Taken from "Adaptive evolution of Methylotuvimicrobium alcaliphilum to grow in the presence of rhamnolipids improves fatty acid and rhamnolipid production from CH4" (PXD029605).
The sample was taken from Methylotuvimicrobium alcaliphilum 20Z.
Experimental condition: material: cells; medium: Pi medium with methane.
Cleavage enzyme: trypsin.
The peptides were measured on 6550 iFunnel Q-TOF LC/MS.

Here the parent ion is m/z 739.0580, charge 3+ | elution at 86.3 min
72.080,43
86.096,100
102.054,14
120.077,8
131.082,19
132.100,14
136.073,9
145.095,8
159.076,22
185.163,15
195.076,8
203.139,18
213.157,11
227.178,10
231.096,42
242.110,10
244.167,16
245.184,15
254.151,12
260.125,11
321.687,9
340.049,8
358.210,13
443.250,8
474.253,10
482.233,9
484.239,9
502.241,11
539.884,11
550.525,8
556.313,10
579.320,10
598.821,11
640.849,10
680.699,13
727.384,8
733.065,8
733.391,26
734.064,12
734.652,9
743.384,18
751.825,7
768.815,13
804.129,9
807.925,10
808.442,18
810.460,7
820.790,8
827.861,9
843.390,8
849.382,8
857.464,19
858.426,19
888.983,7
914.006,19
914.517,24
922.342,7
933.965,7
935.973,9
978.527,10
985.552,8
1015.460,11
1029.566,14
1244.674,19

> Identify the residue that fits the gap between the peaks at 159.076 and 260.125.
Delta = 101.049; match: threonine (T) (residue mass 101.048).

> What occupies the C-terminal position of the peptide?
The residue is lysine (K).

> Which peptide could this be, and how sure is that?
SATEIVEQLSTAIEEELKPK (0.99)

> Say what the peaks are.
y2 +PK = 244.167, y8 = 985.552, y10 2+ +TA = 579.320, y11 +S = 1244.674, y14 2+ +EQL = 807.925, y15 2+ +V = 857.464, y16 2+ +I = 914.006, y17 2+ +E = 978.527, b2 +SA = 159.076, b3 +T = 260.125, b5 +EI = 502.241, b8 +VEQ = 858.426, b3-H2O = 242.110, b5-H2O = 484.239, a2 = 131.082, a5 = 474.253, prec-H2O 3+ = 733.065, prec-NH3 3+ = 733.391, int(IV-CO) = 185.163, int(IV) = 213.157, int(TE) = 231.096, int(TEIV) = 443.250, V immonium = 72.080, L/I immonium = 86.096, E immonium = 102.054

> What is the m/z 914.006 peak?
Peak at m/z 914.006, assigned y16 2+: the last 16 residues (IVEQLSTAIEEELKPK), charge 2+.

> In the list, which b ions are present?
b2, b3, b5 and b8.